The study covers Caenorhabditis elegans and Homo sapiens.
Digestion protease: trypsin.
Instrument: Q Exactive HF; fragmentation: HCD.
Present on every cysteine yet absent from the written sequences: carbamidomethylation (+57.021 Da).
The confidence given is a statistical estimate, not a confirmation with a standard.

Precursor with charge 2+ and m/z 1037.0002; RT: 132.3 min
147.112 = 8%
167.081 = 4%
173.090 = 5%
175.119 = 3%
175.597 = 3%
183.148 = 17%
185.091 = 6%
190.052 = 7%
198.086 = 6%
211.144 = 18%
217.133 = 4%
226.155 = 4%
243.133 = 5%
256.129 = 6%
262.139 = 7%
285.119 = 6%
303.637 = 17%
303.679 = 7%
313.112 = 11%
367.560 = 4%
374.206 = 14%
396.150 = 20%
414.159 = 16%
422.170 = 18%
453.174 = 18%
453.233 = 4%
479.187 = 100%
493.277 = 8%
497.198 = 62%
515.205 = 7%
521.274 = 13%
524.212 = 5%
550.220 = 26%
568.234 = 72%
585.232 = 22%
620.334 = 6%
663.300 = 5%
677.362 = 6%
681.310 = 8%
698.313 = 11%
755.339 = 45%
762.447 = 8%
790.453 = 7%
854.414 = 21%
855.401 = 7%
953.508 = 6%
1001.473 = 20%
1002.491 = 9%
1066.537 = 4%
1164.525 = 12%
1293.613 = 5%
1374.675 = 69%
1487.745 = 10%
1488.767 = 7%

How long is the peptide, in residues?
Peptide length = 19 residues.

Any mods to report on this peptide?
Yes. Reportable: cyclisation to pyroglutamate on the N-terminus.

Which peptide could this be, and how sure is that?
1. (-17.03)-QSGGTTALPLYFVGLYCDK [high]

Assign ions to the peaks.
147.112 [y1], 262.139 [y2], 422.170 [y3], 585.232 [y4], 698.313 [y5], 755.339 [y6], 854.414 [y7], 1001.473 [y8], 1164.525 [y9], 1374.675 [y11], 1487.745 [y12], 313.112 [b4], 414.159 [b5], 515.205 [b6], 1488.767 [b15], 396.150 [b5-H2O], 497.198 [b6-H2O], 568.234 [b7-H2O], 681.310 [b8-H2O], 285.119 [a4], 173.090 [internal TA], 183.148 [internal LP-CO], 211.144 [internal LP], 374.206 [internal PLY], 521.274 [internal PLYF], 677.362 [internal PLYFVG]